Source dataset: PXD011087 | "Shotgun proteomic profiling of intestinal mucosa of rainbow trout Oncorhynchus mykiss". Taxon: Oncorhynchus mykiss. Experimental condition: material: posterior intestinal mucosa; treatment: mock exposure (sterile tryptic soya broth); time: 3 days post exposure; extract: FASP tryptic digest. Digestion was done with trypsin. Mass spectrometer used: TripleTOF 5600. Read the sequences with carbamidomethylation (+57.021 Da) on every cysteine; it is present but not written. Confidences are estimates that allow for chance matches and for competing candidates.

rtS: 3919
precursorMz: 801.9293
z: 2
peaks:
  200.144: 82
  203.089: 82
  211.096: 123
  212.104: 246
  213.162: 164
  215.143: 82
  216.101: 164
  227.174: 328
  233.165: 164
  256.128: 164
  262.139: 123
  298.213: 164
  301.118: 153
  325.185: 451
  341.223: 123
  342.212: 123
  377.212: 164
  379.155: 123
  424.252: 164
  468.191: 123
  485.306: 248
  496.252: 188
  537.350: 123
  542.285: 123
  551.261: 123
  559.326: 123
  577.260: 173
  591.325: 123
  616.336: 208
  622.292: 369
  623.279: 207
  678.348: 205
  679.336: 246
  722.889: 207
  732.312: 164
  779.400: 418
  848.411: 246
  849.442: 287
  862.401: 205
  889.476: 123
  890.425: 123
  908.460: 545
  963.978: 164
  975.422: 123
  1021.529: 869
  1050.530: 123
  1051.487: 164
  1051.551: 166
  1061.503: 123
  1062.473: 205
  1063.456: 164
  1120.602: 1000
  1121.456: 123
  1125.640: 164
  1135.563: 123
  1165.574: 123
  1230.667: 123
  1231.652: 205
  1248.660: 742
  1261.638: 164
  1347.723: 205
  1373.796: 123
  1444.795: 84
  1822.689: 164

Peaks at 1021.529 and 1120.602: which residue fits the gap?
gap=99.073; residue=valine (V); residue mass=99.068

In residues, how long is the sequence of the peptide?
15 residues in total.

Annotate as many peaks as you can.
y5 (559.33) | y6 (616.34) | y7 (779.40) | y8 (908.46) | y9 (1021.53) | y10 (1120.60) | y11 (1248.66) | y12 (1347.72) | y13 (1444.80) | y13++ (722.89) | b3 (256.13) | y3-NH3 (342.21) | y5-NH3 (542.29) | y8-H2O (890.43) | y11-H2O (1230.67) | y11-NH3 (1231.65) | int(PVQ) (325.19) | int(PVQV) (424.25)

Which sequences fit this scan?
SAPVQVLEYGEAIAR
Confidence: 99%

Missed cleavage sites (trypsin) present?
None present.

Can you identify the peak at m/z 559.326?
m/z 559.326 = y5; the last 5 residues (EAIAR), charge 1+.

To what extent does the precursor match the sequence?
Calculation gives m/z 801.9279, hence an error of +1.7 ppm.